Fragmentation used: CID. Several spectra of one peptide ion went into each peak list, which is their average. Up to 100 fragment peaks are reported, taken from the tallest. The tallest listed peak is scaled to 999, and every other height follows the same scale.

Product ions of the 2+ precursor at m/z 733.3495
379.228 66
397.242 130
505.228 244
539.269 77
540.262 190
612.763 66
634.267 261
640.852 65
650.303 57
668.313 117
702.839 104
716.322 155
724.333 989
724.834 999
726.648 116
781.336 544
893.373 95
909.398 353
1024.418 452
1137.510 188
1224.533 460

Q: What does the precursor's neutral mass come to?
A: The value is 1464.684 Da, the product of (m/z − 1.00728) and 2.

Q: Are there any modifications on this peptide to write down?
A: The answer is no.

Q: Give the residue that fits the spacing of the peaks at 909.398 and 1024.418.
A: Gap: 115.020 | Match: aspartate (D) | Residue mass: 115.027

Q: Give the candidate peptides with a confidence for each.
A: QLSLDQFENESR
Confidence: secure

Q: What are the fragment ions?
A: 505.228 y4, 539.269 b5-H2O, 540.262 b5-NH3, 612.763 y10^2, 634.267 y5, 668.313 b6-NH3, 724.333 p-H2O^2, 724.834 p-NH3^2, 781.336 y6, 909.398 y7, 1024.418 y8, 1137.510 y9, 1224.533 y10

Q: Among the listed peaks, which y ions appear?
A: y4, y5, y6, y7, y8, y9 and y10.

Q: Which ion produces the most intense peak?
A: Ion: p-NH3^2. m/z: 724.834. Corresponds to the whole peptide after loss of ammonia.